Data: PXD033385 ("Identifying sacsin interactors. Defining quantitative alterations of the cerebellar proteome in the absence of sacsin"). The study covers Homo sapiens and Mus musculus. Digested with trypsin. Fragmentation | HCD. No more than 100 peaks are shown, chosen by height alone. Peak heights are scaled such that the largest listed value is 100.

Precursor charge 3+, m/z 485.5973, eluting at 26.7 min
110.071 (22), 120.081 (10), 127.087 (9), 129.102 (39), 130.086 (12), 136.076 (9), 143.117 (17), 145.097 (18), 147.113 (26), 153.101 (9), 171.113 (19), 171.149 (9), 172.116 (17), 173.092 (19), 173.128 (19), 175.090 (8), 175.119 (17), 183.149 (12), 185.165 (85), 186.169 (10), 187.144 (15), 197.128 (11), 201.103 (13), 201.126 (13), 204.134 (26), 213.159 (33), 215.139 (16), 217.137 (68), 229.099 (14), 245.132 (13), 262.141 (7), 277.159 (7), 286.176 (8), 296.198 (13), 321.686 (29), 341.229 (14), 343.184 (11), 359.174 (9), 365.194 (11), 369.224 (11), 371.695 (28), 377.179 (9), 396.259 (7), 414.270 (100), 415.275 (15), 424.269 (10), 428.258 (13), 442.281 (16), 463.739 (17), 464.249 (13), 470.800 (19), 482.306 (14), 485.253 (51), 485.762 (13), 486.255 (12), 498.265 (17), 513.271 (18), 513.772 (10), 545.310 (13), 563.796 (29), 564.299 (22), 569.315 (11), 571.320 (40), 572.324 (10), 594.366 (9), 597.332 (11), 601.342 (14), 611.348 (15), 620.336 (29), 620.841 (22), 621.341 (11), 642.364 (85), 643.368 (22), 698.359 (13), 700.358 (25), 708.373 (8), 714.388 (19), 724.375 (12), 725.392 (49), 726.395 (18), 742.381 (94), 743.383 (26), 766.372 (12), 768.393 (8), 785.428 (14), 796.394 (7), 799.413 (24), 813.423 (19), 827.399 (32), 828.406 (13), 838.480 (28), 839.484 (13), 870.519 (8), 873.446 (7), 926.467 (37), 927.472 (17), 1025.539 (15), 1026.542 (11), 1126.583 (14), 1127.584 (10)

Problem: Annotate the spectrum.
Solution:
147.11 → y1
204.13 → y2
414.27 → y4
545.31 → y5
642.36 → y6
321.69 → y6^2+
341.23 → b3
442.28 → b4
571.32 → b5
343.18 → b6^2+
742.38 → b7
371.70 → b7^2+
813.42 → b8
129.10 → y1-H2O
130.09 → y1-NH3
396.26 → y4-H2O
127.09 → b2-NH3^2+
424.27 → b4-H2O
277.16 → b5-H2O^2+
724.38 → b7-H2O
796.39 → b8-NH3
714.39 → a7
785.43 → a8
286.18 → internal IAT
415.28 → y4 M+1
572.32 → b5 M+1
643.37 → y6 M+1
743.38 → b7 M+1

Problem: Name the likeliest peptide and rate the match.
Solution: RIATENGAPMPLGK
Probability: 99%
Further peaks fit a co-eluting peptide: IVITVVEEHERK, 3+, precursor 484.61. Ions: b2 213.16, y4 569.32, y5 698.36, y6 827.40, y7 926.47, y8 1025.54, y9 1126.58